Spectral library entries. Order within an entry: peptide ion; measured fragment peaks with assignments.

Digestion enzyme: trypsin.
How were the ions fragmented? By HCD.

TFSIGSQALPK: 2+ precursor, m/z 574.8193
86.096 : 5 = imm(L/I)
110.071 : 4
120.080 : 100 = imm(F)
129.101 : 9 = y(1)-H2O
130.085 : 6 = y(1)-NH3
145.060 : 5
147.111 : 12 = y(1)
159.090 : 4
162.090 : 17
173.127 : 6
178.247 : 4
201.123 : 8
207.112 : 58
207.157 : 4
216.133 : 7
217.097 : 5
221.128 : 53 = a(2)
234.144 : 39
235.106 : 21
244.165 : 14 = y(2)
249.122 : 18 = b(2)
274.116 : 7
318.143 : 10 = b(3)-H2O
336.154 : 5 = b(3)
344.150 : 4
347.228 : 15
457.259 : 4
458.256 : 4
475.285 : 7
509.243 : 5
526.263 : 4
537.803 : 6
588.369 : 5
639.345 : 4
645.830 : 4
656.298 : 6
674.352 : 17
689.420 : 13
700.397 : 26 = y(7)
717.865 : 15
718.357 : 5
728.376 : 7
737.371 : 14
737.861 : 6
746.375 : 59
780.885 : 13
789.890 : 50
803.329 : 5
813.473 : 9 = y(8)
814.506 : 3
836.486 : 26
837.463 : 4
841.445 : 3
890.365 : 5
900.513 : 27 = y(9)
904.390 : 5
973.538 : 17
974.526 : 4
999.472 : 4
1001.457 : 6
1017.477 : 5
1074.590 : 10
1104.487 : 4
1145.513 : 11
ID confidence: 99%

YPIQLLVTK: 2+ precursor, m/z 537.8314
86.095 : 25 = imm(L/I)
129.102 : 13 = y(1)-H2O
136.075 : 47 = imm(Y)
147.112 : 18 = y(1)
149.043 : 9
178.257 : 19
183.148 : 32 = PI-CO internal
199.179 : 10
211.144 : 21 = PI internal
233.126 : 18 = a(2)
248.158 : 19 = y(2)
261.120 : 19 = b(2)
299.063 : 34
300.062 : 32
301.060 : 18
339.203 : 16 = PIQ internal
347.230 : 10 = y(3)
355.233 : 9 = IQL internal
407.762 : 11
416.036 : 18
452.288 : 17 = PIQL internal
454.299 : 10 = QLLV internal
456.300 : 100 = y(8) 2+
565.372 : 8 = PIQLL internal
573.400 : 22 = y(5)
684.417 : 16 = y(6)-NH3
701.457 : 55 = y(6)
702.470 : 12
814.539 : 47 = y(7)
860.349 : 8
911.582 : 29 = y(8)
ID confidence: 99%

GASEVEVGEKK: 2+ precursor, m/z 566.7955
84.080 : 4 = imm(K-NH3)
101.070 : 11 = a(2)
129.065 : 17 = b(2)
129.101 : 24 = y(1)-H2O
136.075 : 4
147.112 : 15 = y(1)
167.054 : 4
171.075 : 11
175.119 : 4
178.255 : 7
183.148 : 10
187.070 : 3 = GE internal
189.086 : 10 = SE-CO internal
198.087 : 11 = b(3)-H2O
199.070 : 10 = SE-H2O internal
201.123 : 8 = EV-CO internal
216.097 : 22 = b(3)
217.081 : 29 = SE internal
229.116 : 6 = EV internal
240.132 : 5
257.196 : 4 = y(2)-H2O
275.207 : 32 = y(2)
298.139 : 6 = SEV-H2O internal
299.136 : 9
309.118 : 5
316.151 : 8 = SEV internal
317.147 : 6 = a(4)
327.130 : 32 = b(4)-H2O
338.182 : 40
345.140 : 20 = b(4)
394.730 : 10 = y(7) 2+
404.249 : 4 = y(3)
408.605 : 4
415.187 : 5
416.214 : 12 = a(5)
426.198 : 13 = b(5)-H2O
444.209 : 10 = b(5)
445.191 : 7 = SEVE internal
450.245 : 13 = y(8)-H2O 2+
459.250 : 9 = y(8) 2+
461.271 : 36 = y(4)
475.749 : 8
493.763 : 16 = y(9)-H2O 2+
502.766 : 80 = y(9) 2+
510.250 : 7
538.286 : 13 = y(10) 2+
548.258 : 4
549.276 : 20
557.789 : 31 = prec-H2O 2+
560.340 : 47 = y(5)
573.248 : 5 = b(6)
636.711 : 4
671.374 : 15 = y(6)-H2O
673.894 : 5
689.382 : 100 = y(6)
697.559 : 4
770.447 : 6 = y(7)-H2O
782.387 : 7
788.449 : 94 = y(7)
900.480 : 4
917.492 : 38 = y(8)
918.476 : 14
1004.522 : 47 = y(9)
1019.494 : 5
ID confidence: 99%

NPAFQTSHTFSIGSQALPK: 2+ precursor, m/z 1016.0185
121.710 : 6
129.102 : 8 = y(1)-H2O
147.112 : 11 = y(1)
178.260 : 19
212.103 : 39 = b(2)
226.154 : 19 = y(2)-H2O
244.165 : 100 = y(2)
257.006 : 8
265.128 : 13 = b(3)-H2O
266.118 : 10 = b(3)-NH3
283.141 : 29 = b(3)
337.064 : 9
414.187 : 7
430.208 : 16 = b(4)
485.234 : 8
558.273 : 10 = b(5)
700.401 : 13 = y(7)
729.333 : 9 = b(7)-NH3
771.879 : 10
793.354 : 10
838.413 : 13
959.516 : 16
1007.497 : 18 = prec-NH3 2+
1200.573 : 10
1218.533 : 15 = b(11)
1285.671 : 18 = y(12)
1314.620 : 12 = b(12)-NH3
1372.745 : 13 = y(13)
1473.784 : 16 = y(14)
1474.753 : 12
1475.734 : 12
1675.778 : 10
1749.876 : 10
1787.835 : 23
1788.871 : 13
ID confidence: 99%